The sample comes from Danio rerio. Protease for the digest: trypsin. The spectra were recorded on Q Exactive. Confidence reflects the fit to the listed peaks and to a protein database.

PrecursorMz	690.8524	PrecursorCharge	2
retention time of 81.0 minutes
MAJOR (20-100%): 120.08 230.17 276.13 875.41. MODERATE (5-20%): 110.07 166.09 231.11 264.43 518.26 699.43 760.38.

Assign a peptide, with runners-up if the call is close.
{"[+229.1629]-QC[+57.0215]IEDVIQF": 0.99}

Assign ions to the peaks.
875.41: b5; 230.17: intact tag; 276.13: y2-H2O; 120.08: immonium F; 518.26: b2; 760.38: b4; 166.09: y1

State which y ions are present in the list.
y1.

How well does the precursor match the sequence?
m/z calculated: 690.8552. Resulting error: -4.0 ppm.

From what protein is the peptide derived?
Alanine aminotransferase 2-like (gpt2l, Q6NYL5), residues 306 to 314; the same sequence is also encoded elsewhere (other genes: 1).